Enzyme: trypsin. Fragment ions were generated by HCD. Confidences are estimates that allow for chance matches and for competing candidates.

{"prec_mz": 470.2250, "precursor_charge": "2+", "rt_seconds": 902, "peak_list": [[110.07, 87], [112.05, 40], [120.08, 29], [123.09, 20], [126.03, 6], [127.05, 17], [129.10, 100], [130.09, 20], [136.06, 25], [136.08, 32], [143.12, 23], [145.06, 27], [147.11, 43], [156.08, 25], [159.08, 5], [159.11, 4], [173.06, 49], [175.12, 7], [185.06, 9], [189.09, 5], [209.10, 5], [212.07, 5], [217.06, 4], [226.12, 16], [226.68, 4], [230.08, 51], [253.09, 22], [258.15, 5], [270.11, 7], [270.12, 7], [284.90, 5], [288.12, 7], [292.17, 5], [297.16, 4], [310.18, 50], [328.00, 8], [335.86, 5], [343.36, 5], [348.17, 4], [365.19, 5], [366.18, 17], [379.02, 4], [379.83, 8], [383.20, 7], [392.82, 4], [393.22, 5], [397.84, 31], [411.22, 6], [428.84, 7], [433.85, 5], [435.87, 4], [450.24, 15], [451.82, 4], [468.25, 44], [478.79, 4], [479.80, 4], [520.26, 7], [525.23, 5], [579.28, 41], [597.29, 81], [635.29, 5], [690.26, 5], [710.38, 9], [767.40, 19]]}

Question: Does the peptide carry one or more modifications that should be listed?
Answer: No modifications to list.

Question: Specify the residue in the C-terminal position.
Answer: Lysine, written K.

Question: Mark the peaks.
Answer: y1-H2O at 129.10; y5 at 597.29; b3 at 230.08; y2 at 310.18; b2 at 173.06; y4 at 468.25; y1 at 147.11; y5-H2O at 579.28; imm Y at 136.08; a2 at 145.06; y1-NH3 at 130.09; y7 at 767.40; y4-H2O at 450.24; y6 at 710.38; int(EGT-H2O) at 270.11; int(EGT) at 288.12; y3 at 411.22; y3-H2O at 393.22; y2-H2O at 292.17; int(GT) at 159.08; b3-H2O at 212.07

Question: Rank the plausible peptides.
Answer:
#1 DGGLEGTYK: 0.99

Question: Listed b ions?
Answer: b2 and b3.

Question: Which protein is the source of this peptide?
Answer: Carbonic anhydrase (A0A913WTA9), residues 142 to 150 (shared; other genes: 1).